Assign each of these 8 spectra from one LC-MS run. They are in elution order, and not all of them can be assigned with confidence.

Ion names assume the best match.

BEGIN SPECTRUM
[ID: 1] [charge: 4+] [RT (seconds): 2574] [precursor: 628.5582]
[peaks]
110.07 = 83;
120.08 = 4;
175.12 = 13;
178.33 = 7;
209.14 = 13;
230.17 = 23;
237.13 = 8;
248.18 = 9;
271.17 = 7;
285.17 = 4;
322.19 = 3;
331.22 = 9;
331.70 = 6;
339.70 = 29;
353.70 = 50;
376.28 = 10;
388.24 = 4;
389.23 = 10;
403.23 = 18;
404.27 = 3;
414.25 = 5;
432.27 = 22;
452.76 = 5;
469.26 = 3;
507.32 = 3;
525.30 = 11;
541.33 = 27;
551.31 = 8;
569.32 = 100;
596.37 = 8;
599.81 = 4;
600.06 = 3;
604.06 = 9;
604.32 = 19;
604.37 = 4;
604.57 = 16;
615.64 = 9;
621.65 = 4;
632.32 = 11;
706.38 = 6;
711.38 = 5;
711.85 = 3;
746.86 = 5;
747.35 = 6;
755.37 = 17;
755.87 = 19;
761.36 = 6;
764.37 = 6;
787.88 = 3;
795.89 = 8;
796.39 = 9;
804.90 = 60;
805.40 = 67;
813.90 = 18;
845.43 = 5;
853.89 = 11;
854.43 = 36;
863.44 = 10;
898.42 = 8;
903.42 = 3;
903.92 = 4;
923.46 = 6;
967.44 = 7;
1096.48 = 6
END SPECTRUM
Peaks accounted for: 175.12 is y1, 322.19 is y2, 469.26 is y3, 632.32 is y4, 761.36 is y5, 898.42 is y6, 853.89 is y13^2+, 903.42 is y14^2+, 331.22 is b1, 432.27 is b2, 569.32 is b3, 285.17 is b3^2+, 706.38 is b4, 353.70 is b4^2+, 403.23 is b5^2+, 452.76 is b6^2+, 967.44 is y7-H3PO4, 1096.48 is y8-H3PO4, 711.85 is y11-H3PO4^2+, 755.37 is y12-H3PO4^2+, 804.90 is y13-H3PO4^2+, 854.43 is y14-H3PO4^2+, 414.25 is b2-H2O, 551.31 is b3-H2O, 404.27 is a2, 541.33 is a3, 604.06 is precursor-H3PO4^4+, 209.14 is internal HV-CO, 237.13 is internal HV, 110.07 is Imm-H, 120.08 is Imm-F, 230.17 is whole tag, 604.32 is precursor-H3PO4^4+ M+1, 604.57 is precursor-H3PO4^4+ M+2, 755.87 is y12-H3PO4^2+ M+1, 805.40 is y13-H3PO4^2+ M+1, 903.92 is y14^2+ M+1
Assignment: [TMT6plex]-TTHHVVSGLRES[Phospho]HEYFFR
Conf.: fairly high
Monoisotopic mass: 2510.2059 Da | Error: -0.9 ppm | Taxon: Mus musculus | Precursor neutral mass: 2510.204 Da

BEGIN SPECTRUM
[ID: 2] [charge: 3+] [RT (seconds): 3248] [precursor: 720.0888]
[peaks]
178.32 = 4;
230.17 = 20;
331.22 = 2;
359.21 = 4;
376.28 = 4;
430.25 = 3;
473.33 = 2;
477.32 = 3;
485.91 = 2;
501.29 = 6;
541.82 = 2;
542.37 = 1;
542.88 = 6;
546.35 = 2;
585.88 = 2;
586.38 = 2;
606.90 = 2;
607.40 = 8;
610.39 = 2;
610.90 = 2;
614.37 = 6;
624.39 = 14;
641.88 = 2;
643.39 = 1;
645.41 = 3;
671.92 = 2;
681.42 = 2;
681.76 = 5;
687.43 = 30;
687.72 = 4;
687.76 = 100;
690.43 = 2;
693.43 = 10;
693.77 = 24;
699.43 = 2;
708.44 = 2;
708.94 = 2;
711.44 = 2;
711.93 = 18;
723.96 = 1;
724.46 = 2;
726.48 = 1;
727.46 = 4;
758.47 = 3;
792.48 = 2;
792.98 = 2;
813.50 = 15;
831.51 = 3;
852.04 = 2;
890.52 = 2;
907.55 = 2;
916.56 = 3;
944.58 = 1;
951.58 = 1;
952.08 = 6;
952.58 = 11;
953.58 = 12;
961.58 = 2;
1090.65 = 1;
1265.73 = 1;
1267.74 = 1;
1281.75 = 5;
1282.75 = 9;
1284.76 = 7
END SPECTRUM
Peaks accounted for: 376.28 is y1, 477.32 is y2, 359.21 is b1, 430.25 is b2, 501.29 is b3, 614.37 is b4, 727.46 is b5, 890.52 is b6, 624.39 is b7^2+, 708.44 is b9^2+, 546.35 is y3-H3PO4, 645.41 is y4-H3PO4, 813.50 is y6-H3PO4, 585.88 is y7-H3PO4^2+, 723.96 is y9-H3PO4^2+, 699.43 is b9-H2O^2+, 792.48 is b11-H3PO4^2+, 331.22 is a1, 687.43 is precursor-H3PO4^3+, 230.17 is whole tag, 586.38 is y7-H3PO4^2+ M+1, 708.94 is b9^2+ M+1, 724.46 is y9-H3PO4^2+ M+1, 792.98 is b11-H3PO4^2+ M+1
Assignment: [TMT6plex]-EAAILYK[TMT6plex]PAVS[Phospho]TK[TMT6plex]
Conf.: high
Monoisotopic mass: 2157.2419 Da | Error: +1.2 ppm | Taxon: Mus musculus | Precursor neutral mass: 2157.245 Da

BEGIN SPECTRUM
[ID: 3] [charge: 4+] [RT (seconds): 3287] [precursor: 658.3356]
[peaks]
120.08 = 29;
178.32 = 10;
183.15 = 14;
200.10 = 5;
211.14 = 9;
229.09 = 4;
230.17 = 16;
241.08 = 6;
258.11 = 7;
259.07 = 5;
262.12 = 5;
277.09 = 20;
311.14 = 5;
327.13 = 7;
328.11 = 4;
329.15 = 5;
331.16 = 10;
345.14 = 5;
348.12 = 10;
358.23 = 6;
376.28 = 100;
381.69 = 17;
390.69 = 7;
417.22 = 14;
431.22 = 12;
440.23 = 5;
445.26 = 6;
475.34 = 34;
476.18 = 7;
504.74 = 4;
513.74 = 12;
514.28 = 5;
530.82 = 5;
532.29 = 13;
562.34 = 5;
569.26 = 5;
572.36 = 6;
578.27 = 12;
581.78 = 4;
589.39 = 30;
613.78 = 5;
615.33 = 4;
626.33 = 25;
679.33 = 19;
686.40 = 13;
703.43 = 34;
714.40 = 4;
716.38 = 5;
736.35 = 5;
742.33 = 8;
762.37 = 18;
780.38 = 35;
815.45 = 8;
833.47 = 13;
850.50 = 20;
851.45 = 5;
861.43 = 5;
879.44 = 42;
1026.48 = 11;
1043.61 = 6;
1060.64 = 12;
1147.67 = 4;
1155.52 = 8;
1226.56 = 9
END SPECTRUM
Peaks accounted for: 376.28 is y1, 475.34 is y2, 589.39 is y3, 703.43 is y4, 850.50 is y5, 1060.64 is y7, 530.82 is y7^2+, 1147.67 is y8, 358.23 is b1, 445.26 is b2, 532.29 is b3, 679.33 is b4, 780.38 is b5, 879.44 is b6, 1026.48 is b7, 1155.52 is b8, 1226.56 is b9, 572.36 is y3-NH3, 686.40 is y4-NH3, 833.47 is y5-NH3, 1043.61 is y7-NH3, 514.28 is b3-H2O, 615.33 is b4-CH4SO, 716.38 is b5-CH4SO, 762.37 is b5-H2O, 815.45 is b6-CH4SO, 861.43 is b6-H2O, 851.45 is a6, 183.15 is internal PL-CO, 200.10 is internal AQ, 211.14 is internal PL, 229.09 is internal NN, 258.11 is internal QE, 259.07 is internal M[Oxidation]E-H2O, 262.12 is internal FN, 277.09 is internal M[Oxidation]E, 311.14 is internal EAQ-H2O, 327.13 is internal QES-H2O, 329.15 is internal EAQ, 345.14 is internal QES, 348.12 is internal M[Oxidation]EA, 476.18 is internal M[Oxidation]EAQ, 120.08 is Imm-F, 230.17 is whole tag
Assignment: [TMT6plex]-QSSM[Oxidation]TVM[Oxidation]EAQESPLFNNVK[TMT6plex]
Conf.: high
Monoisotopic mass: 2629.3133 Da | Error: -0.0 ppm | Taxon: Mus musculus | Precursor neutral mass: 2629.313 Da

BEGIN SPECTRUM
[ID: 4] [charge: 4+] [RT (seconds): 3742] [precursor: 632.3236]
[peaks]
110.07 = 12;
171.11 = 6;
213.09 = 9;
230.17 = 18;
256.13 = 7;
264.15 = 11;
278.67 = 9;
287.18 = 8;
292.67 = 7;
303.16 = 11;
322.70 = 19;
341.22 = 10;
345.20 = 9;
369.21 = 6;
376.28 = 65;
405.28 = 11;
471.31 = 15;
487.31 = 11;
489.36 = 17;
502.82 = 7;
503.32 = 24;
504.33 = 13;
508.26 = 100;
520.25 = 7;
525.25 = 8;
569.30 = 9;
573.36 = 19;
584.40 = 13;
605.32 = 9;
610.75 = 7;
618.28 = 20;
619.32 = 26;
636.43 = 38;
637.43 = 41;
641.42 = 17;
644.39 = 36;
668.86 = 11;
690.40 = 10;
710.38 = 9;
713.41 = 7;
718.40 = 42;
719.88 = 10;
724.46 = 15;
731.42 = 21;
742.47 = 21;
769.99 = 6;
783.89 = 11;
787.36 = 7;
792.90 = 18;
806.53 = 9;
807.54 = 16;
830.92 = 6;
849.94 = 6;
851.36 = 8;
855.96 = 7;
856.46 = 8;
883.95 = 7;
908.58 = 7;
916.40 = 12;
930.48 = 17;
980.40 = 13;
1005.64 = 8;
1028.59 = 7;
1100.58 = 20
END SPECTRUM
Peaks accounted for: 376.28 is y1, 504.33 is y2, 345.20 is b1, 508.26 is b2, 605.32 is b3, 718.40 is b4, 930.48 is b6, 1100.58 is b8, 619.32 is b9^2+, 668.86 is b10^2+, 792.90 is b12^2+, 487.31 is y2-NH3, 573.36 is y3-H3PO4, 287.18 is y3-H3PO4^2+, 644.39 is y4-H3PO4, 322.70 is y4-H3PO4^2+, 731.42 is y5-H3PO4, 855.96 is y14-H3PO4^2+, 710.38 is b11-H2O^2+, 783.89 is b12-H2O^2+, 883.95 is b14-H2O^2+, 690.40 is a4, 171.11 is internal VA, 213.09 is internal PD, 520.25 is internal PDVAH, 110.07 is Imm-H, 230.17 is whole tag, 856.46 is y14-H3PO4^2+ M+1
Assignment: [TMT6plex]-DYPLPDVAHVTM[Oxidation]LSAS[Phospho]QK[TMT6plex]
Conf.: high
Monoisotopic mass: 2525.2643 Da | Error: +0.4 ppm | Taxon: Mus musculus | Precursor neutral mass: 2525.265 Da

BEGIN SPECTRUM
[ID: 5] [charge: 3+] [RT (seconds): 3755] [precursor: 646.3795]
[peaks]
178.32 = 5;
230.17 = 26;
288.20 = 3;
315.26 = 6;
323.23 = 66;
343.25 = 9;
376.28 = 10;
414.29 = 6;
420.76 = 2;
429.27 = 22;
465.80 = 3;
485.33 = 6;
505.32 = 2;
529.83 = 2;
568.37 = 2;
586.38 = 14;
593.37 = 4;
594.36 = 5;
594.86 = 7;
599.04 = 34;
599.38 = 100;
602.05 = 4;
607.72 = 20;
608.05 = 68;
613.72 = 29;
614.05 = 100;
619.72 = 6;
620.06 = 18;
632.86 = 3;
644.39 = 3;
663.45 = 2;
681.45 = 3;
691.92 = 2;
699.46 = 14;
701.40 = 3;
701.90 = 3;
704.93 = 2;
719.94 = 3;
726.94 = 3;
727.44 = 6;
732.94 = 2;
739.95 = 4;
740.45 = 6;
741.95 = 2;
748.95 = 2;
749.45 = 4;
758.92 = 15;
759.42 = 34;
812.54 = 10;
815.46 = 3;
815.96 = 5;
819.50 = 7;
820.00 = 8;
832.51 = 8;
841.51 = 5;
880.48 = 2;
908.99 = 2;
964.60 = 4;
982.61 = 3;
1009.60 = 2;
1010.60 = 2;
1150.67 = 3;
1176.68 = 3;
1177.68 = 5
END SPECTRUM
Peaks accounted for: 376.28 is y1, 323.23 is y3^2+, 429.27 is y5^2+, 343.25 is b1, 414.29 is b2, 485.33 is b3, 586.38 is b4, 699.46 is b5, 812.54 is b6, 420.76 is y5-NH3^2+, 748.95 is y12-H3PO4^2+, 568.37 is b4-H2O, 681.45 is b5-H2O, 982.61 is b8-H3PO4, 315.26 is a1, 613.72 is precursor-H3PO4^3+, 230.17 is whole tag, 749.45 is y12-H3PO4^2+ M+1
Assignment: [TMT6plex]-IAATILTS[Phospho]PDLRK[TMT6plex]
Conf.: medium
Alternatives: [TMT6plex]-IAATILT[Phospho]SPDLRK[TMT6plex] (very low)
The site of the modification is ambiguous.
Taxon: Mus musculus | Precursor neutral mass: 1936.117 Da

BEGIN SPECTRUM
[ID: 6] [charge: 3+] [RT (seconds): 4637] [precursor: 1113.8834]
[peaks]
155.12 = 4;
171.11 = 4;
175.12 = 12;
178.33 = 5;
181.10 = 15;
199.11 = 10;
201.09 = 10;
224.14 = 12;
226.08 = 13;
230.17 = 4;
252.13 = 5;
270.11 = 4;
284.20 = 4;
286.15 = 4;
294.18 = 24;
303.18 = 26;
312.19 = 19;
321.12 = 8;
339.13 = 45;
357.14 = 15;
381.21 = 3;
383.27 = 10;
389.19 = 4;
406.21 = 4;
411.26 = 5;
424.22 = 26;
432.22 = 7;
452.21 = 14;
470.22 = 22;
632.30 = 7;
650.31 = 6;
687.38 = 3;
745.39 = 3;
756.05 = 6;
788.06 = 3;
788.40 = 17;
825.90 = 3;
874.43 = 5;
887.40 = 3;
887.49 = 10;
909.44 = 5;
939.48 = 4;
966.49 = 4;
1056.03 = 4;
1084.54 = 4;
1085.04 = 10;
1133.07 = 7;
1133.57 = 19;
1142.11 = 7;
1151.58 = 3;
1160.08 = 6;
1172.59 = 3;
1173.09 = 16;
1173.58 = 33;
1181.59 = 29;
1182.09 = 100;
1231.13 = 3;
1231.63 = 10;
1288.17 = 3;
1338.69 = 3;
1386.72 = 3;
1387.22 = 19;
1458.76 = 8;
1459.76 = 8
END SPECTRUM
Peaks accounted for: 175.12 is y1, 303.18 is y2, 432.22 is y3, 687.38 is y6, 887.49 is y8, 1458.76 is y13, 1056.03 is y18^2+, 1084.54 is y19^2+, 1133.07 is y20^2+, 1181.59 is y21^2+, 1231.13 is y22^2+, 1386.72 is y25^2+, 201.09 is b2, 286.15 is y2-NH3, 1172.59 is y21-H2O^2+, 1173.09 is y21-NH3^2+, 270.11 is b3-H2O, 357.14 is b4-H3PO4, 470.22 is b5-H3PO4, 252.13 is internal PPG, 294.18 is internal VPP, 312.19 is internal LPT, 389.19 is internal PGPH, 411.26 is internal PTLV, 1173.58 is y21-NH3^2+ M+1, 1459.76 is y13 M+1
Assignment: [Acetyl]-ASSS[Phospho]LPTLVPPGPHC[Methylthio]LRPFTPESLAAIEQR
Conf.: low
Alternatives: [Acetyl]-ASS[Phospho]SLPTLVPPGPHC[Methylthio]LRPFTPESLAAIEQR (very low)
The site of the modification is ambiguous.
Taxon: Mus musculus | Precursor neutral mass: 3338.628 Da

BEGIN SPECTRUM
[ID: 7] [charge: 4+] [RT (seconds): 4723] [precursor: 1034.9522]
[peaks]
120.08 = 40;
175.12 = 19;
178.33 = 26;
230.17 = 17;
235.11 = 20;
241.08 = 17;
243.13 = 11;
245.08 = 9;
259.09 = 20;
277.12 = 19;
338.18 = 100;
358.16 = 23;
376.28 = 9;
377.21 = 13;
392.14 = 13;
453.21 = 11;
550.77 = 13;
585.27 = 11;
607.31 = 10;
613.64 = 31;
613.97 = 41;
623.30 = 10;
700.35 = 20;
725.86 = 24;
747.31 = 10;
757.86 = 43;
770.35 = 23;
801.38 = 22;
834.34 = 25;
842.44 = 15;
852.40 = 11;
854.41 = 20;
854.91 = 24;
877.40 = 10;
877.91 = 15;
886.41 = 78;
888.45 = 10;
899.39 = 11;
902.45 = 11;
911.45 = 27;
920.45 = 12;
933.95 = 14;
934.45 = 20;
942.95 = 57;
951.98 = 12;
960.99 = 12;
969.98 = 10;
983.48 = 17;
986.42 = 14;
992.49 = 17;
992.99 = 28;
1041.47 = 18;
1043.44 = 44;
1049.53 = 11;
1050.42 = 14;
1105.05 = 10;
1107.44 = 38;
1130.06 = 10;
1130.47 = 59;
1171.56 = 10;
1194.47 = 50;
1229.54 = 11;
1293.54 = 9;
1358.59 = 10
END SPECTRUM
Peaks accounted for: 175.12 is y1, 338.18 is y2, 453.21 is y3, 747.31 is y5, 834.34 is y6, 1050.42 is y8, 1107.44 is y9, 1194.47 is y10, 1293.54 is y11, 377.21 is b1, 842.44 is b5, 550.77 is b8^2+, 607.31 is b9^2+, 700.35 is b11^2+, 757.86 is b12^2+, 801.38 is b13^2+, 1041.47 is b17^2+, 770.35 is y6-CH4SO, 899.39 is y7-CH4SO, 986.42 is y8-CH4SO, 1043.44 is y9-CH4SO, 1130.47 is y10-CH4SO, 1229.54 is y11-CH4SO, 1358.59 is y12-CH4SO, 911.45 is b6-H2O, 886.41 is b15-H3PO4^2+, 942.95 is b16-H3PO4^2+, 992.49 is b17-H3PO4^2+, 235.11 is internal SF, 241.08 is internal EE-H2O, 243.13 is internal LE, 245.08 is internal ED, 259.09 is internal EE, 277.12 is internal FE, 358.16 is internal LED, 392.14 is internal EDF, 120.08 is Imm-F, 230.17 is whole tag, 992.99 is b17-H3PO4^2+ M+1
Assignment: [TMT6plex]-M[Oxidation]PRPDSGNLGEDSTS[Phospho]LVLEDFEEVSGSESFM[Oxidation]DYR
Conf.: medium
Alternatives: [TMT6plex]-M[Oxidation]PRPDSGNLGEDST[Phospho]SLVLEDFEEVSGSESFM[Oxidation]DYR (very low)
The site of the modification is ambiguous.
Taxon: Mus musculus | Precursor neutral mass: 4135.780 Da

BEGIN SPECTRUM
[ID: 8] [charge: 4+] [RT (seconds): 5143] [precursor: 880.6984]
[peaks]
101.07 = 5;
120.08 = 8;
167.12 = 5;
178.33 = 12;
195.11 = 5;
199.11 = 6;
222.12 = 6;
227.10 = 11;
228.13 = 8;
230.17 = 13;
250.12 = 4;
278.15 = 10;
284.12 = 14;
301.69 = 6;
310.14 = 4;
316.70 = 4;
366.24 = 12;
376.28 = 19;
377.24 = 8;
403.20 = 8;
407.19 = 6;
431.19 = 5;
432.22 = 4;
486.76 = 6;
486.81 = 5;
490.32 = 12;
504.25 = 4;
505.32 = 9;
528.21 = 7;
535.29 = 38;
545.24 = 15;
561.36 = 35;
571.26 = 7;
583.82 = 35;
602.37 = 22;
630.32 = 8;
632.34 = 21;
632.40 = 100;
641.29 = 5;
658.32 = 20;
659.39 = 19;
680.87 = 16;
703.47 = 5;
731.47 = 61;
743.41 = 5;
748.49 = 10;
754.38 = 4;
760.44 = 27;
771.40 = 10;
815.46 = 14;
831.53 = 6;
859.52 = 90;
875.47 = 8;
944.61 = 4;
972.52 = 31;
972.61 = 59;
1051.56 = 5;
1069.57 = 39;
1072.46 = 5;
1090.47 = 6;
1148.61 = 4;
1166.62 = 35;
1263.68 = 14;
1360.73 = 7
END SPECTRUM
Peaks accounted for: 376.28 is y1, 505.32 is y2, 602.37 is y3, 301.69 is y3^2+, 659.39 is y4, 760.44 is y5, 875.47 is y6, 972.52 is y7, 486.76 is y7^2+, 1069.57 is y8, 535.29 is y8^2+, 1166.62 is y9, 583.82 is y9^2+, 1263.68 is y10, 632.34 is y10^2+, 1360.73 is y11, 680.87 is y11^2+, 377.24 is b1, 490.32 is b2, 561.36 is b3, 632.40 is b4, 731.47 is b5, 859.52 is b6, 972.61 is b7, 743.41 is y5-NH3, 1051.56 is y8-H2O, 1148.61 is y9-H2O, 703.47 is a5, 831.53 is a6, 944.61 is a7, 167.12 is internal PP-CO, 195.11 is internal PP, 199.11 is internal PE-CO, 227.10 is internal PE, 228.13 is internal VQ, 284.12 is internal PEG, 310.14 is internal PPD, 407.19 is internal PPPD, 431.19 is internal PEGF, 432.22 is internal GFNL, 504.25 is internal PPPPD, 545.24 is internal PEGFN, 658.32 is internal PEGFNL, 101.07 is Imm-Q, 120.08 is Imm-F, 230.17 is whole tag
Assignment: [TMT6plex]-FLAAVQLPEGFNLLC[Methylthio]ST[Phospho]PPPPPDTGPEK[TMT6plex]
Conf.: low
Alternatives: [TMT6plex]-FLAAVQLPEGFNLLC[Methylthio]S[Phospho]TPPPPPDTGPEK[TMT6plex] (low)
The site of the modification is ambiguous.
Taxon: Mus musculus | Precursor neutral mass: 3518.764 Da

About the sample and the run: The sample was sourced from Mus musculus. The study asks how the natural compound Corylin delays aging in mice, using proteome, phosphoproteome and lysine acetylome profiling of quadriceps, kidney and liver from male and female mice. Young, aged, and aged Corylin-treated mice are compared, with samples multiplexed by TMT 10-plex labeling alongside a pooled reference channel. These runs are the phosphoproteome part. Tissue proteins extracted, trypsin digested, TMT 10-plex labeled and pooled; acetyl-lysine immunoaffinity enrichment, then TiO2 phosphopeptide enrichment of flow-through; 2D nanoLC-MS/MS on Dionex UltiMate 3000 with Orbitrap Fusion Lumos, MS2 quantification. Experimental condition: strain: C57BL/6J; material: quadriceps muscle; extract: TiO2 phosphopeptide enrichment (acetyl-lysine flow-through); sex: male; mixed groups: young, aged, aged + Corylin, pooled reference. Proteins were digested with trypsin. Spectrometer: Orbitrap Fusion Lumos.